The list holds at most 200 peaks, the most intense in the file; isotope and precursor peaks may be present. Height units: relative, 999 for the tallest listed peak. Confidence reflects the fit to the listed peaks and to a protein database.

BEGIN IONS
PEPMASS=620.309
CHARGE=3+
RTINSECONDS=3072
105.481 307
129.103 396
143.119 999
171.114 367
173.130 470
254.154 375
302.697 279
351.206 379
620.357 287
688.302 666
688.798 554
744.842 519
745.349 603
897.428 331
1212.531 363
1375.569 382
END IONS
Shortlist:
#1 GLTVIYDAEHFFDGFK: 90%
Modifications: none
Theoretical neutral mass: 1857.8938 Da
From protein: Citramalate synthase (SAMN02745219_01096, A0A1M6E4K7)
Protein positions: 137-152
Precursor neutral mass: 1857.905 Da
Fragment matches: 351.206: y3 | 897.428: y7 | 1212.531: y10 | 1375.569: y11 | 688.302: y11²⁺ | 744.842: y12²⁺ | 171.114: b2 | 129.103: y1-H2O | 254.154: b3-H2O | 143.119: a2 | 688.798: y11²⁺+i | 745.349: y12²⁺+i

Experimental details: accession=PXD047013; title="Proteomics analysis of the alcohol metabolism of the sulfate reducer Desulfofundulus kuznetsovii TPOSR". Organism(s): Desulfofundulus sp. TPOSR. Digestion enzyme: trypsin. These are HCD spectra acquired on Orbitrap Exploris 480.